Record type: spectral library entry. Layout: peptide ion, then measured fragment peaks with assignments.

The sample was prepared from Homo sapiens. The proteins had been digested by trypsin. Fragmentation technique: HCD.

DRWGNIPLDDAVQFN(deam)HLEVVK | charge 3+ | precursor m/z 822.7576
101.072 10 Q immonium
110.072 22 H immonium
120.081 31 F immonium
122.082 6
129.103 38 y(1)-H2O
130.087 34 y(1)-NH3
136.076 22
143.119 11
147.113 46 y(1)
159.092 8 W immonium
183.150 12 internal-IP-CO
185.165 7
201.124 8
211.145 9 internal-IP
228.135 8 internal-NI
244.167 7
246.182 22 y(2)
302.100 6 internal-DDA
326.173 22 internal-PLD
345.251 8 y(3)
357.689 6
362.722 10 y(6)++
420.215 8 b(7)++
441.200 44 internal-PLDD
474.293 7 y(4)
512.241 12 internal-PLDDA
548.792 10 y(9)-H2O++
549.290 19 y(9)-NH3++
587.385 10 y(5)
591.785 7 b(10)++
607.338 10 y(10)++
613.308 7
627.299 13 b(11)++
629.283 18 b(5)
714.373 27 a(6)
724.446 12 y(6)
741.364 9
742.366 100 b(6)
784.409 8 y(20)+++
817.079 9 parent-NH3+++
839.466 17 y(7)
840.449 8
862.948 10 y(15)++
869.420 7
940.451 8 b(16)++
940.948 11 b(16)++ M+1
952.495 9 b(8)
968.490 8
986.531 28 y(8)
997.480 10
1061.511 16 b(18)++
1062.008 33 b(18)++ M+1
1067.532 15 b(9)
1068.518 6
1097.556 17 y(9)-NH3
1111.043 12 b(19)++
1111.540 23 b(19)++ M+1
1114.591 25 y(9)
1161.068 7
1181.558 8
1182.556 20 b(10)
1213.660 8 y(10)
1253.596 26 b(11)
1352.657 9 b(12)
Confidence: 0.99

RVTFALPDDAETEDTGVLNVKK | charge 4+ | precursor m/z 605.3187
172.072 6
175.119 5
185.091 5 internal-PD-CO
201.124 12 internal-VT
213.087 9 internal-PD
244.166 5
275.208 6 y(2)
307.651 7
328.114 15 internal-PDD
335.146 11
399.152 6 internal-PDDA
402.707 6
403.210 6
429.774 5 y(8)++
471.252 7
488.320 7 y(4)
504.291 16 b(4)
528.189 11
547.334 16 a(5)
571.951 6
572.301 6
575.331 100 b(5)
577.619 38 y(16)+++
578.280 12
581.773 5
596.793 5
601.401 12 y(5)
624.313 4
627.771 11
629.240 4 internal-PDDAET
629.399 8
629.829 6
639.282 5
660.419 23 a(6)
663.421 5
688.414 65 b(6)
694.898 5
698.338 7
702.374 6 y(13)++
707.355 6
720.818 10
729.679 6
737.392 10
757.494 12 y(7)
759.884 9 y(14)++
778.322 10
793.391 6
804.407 14
816.512 6
817.390 12 y(15)++
851.421 7
856.914 9 y(16)-H2O++
857.427 8
858.540 6 y(8)
865.925 67 y(16)++
873.305 8
900.461 5
901.464 5
973.577 9 y(9)
1037.512 9
1102.607 5 y(10)
1203.670 9 y(11)
1204.656 7
1332.700 5 y(12)
Confidence: 0.99